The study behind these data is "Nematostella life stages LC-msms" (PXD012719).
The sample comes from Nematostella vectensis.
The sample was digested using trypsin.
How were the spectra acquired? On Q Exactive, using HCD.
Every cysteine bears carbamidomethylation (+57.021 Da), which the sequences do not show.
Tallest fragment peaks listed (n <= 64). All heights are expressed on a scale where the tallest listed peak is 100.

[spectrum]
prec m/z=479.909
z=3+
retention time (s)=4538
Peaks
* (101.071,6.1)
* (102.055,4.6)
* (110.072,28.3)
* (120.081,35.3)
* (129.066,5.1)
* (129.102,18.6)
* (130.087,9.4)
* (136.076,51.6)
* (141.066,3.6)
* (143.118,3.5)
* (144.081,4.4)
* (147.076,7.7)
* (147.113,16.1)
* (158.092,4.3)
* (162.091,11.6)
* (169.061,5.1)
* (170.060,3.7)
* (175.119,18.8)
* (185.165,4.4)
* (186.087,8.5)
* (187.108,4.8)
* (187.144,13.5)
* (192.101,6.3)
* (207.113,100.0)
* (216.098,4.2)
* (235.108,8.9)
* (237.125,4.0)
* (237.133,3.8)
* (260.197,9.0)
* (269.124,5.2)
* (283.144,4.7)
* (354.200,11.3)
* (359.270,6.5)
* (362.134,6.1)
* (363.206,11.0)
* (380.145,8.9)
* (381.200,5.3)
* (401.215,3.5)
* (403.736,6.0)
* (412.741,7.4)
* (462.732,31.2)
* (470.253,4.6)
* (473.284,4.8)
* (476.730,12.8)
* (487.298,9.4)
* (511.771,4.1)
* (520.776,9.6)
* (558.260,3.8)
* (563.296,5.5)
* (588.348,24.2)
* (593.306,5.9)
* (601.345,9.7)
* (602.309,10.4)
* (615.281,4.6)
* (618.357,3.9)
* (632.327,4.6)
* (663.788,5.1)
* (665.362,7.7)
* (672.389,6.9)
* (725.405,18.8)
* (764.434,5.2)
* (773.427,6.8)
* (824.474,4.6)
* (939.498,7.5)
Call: SFYTDVHTALQR (confidence 0.99)
Mods: none | Chemical formula: C64H96N18O20 | Theoretical neutral mass: 1436.7048 Da | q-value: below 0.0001 | From protein: DNA polymerase (NEMVEDRAFT_v1g168297, A7SAB6) | Residues: 1210-1221 | Measured neutral mass: 1436.705 Da | Residues whose order the peaks leave open: S1-F2, A9-Q11
Assigned peaks: 101.071 = Q immonium; 110.072 = H immonium; 120.081 = F immonium; 136.076 = Y immonium; 158.092 = y1-NH3+; 175.119 = y1+; 207.113 = a2+; 235.108 = b2+; 237.133 = internal VH; 354.200 = y6-H2O++; 362.134 = internal YTD-H2O; 363.206 = y6++; 380.145 = internal YTD; 403.736 = y7-H2O++; 412.741 = y7++; 470.253 = y8++; 487.298 = y4+; 511.771 = y9-H2O++; 520.776 = y9++; 588.348 = y5+; 593.306 = y10-H2O++; 602.309 = y10++; 725.405 = y6+; 824.474 = y7+; 939.498 = y8+